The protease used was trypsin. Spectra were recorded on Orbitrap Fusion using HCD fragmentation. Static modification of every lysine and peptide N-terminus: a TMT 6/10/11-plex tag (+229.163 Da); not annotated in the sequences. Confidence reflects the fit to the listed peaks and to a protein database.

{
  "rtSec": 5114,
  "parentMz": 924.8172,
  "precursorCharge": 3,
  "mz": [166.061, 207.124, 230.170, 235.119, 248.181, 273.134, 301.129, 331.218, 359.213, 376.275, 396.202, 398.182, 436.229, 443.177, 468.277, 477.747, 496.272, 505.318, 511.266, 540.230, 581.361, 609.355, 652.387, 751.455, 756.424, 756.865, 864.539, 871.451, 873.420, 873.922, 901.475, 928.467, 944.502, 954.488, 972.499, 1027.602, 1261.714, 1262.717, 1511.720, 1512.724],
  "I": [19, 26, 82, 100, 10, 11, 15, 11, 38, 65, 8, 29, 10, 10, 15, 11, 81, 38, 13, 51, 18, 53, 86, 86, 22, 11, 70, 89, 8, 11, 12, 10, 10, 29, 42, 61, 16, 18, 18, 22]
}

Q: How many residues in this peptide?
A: Residue count: 19.

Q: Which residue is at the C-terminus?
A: Lysine, symbol K.

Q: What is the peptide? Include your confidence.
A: EHIFDTPPTEDPHYIVFEK
Estimated probability: 0.99
Next best: n/a

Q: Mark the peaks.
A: internal-PH-CO 207.124 | tag ion 230.170 | internal-PH 235.119 | internal-HY-CO 273.134 | internal-HY 301.129 | a1 331.218 | b1 359.213 | y1 376.275 | internal-PHY 398.182 | b5(2+) 436.229 | internal-PTED 443.177 | a2 468.277 | b6-H2O(2+) 477.747 | b2 496.272 | y2 505.318 | internal-PHYI 511.266 | internal-PPTED 540.230 | a3 581.361 | b3 609.355 | y3 652.387 | y4 751.455 | b4 756.424 | y5 864.539 | b5 871.451 | b13(2+) 873.420 | b13(2+) 13C 873.922 | a6 944.502 | b6-H2O 954.488 | b6 972.499 | y6 1027.602 | y8 1261.714 | y8 13C 1262.717 | b11 1511.720 | b11 13C 1512.724

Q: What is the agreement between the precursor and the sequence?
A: Compared with the calculated m/z (924.8144), the error amounts to +3.1 ppm.

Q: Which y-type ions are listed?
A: y1, y2, y3, y4, y5, y6 and y8.

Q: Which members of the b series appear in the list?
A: b1, b2, b3, b4, b5, b6, b11 and b13.

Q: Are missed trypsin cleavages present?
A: Zero missed sites.